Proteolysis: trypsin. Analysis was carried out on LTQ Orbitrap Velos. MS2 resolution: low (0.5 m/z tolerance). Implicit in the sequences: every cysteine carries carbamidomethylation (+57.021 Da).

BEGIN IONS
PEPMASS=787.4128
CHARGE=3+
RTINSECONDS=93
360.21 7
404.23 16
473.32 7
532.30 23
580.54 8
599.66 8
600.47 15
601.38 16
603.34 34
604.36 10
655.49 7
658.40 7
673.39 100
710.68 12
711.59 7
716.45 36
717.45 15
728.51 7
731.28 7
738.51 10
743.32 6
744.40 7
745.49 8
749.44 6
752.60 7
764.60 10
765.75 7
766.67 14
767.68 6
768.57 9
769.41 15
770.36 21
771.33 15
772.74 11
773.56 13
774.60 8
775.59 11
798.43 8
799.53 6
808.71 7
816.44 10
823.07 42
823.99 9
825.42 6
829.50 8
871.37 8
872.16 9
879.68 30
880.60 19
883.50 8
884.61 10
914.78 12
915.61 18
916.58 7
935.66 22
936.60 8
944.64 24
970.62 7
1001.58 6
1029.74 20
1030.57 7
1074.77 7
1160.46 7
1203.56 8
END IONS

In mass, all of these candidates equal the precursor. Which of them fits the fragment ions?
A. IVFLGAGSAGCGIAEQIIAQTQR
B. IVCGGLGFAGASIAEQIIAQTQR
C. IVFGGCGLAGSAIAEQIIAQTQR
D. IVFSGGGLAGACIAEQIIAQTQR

A fits best. Per candidate, the matched b and y ions number 19 for A, 10 for B, 9 for C and 10 for D.

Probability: 99%
Matched peaks: {"823.07": "b17 2+", "716.45": "y6", "603.34": "y5", "879.68": "b18 2+", "944.64": "y19 2+", "532.30": "y4", "935.66": "y19-H2O 2+", "1029.74": "b21 2+", "404.23": "y3", "601.38": "b6", "766.67": "b16 2+", "772.74": "y14 2+", "604.36": "y5 13C", "816.44": "b9", "745.49": "b8", "1203.56": "b13", "829.50": "y7", "798.43": "b9-H2O", "658.40": "b7", "360.21": "b3", "1074.77": "y21 2+", "473.32": "b4", "655.49": "y12-H2O 2+", "744.40": "y13 2+"}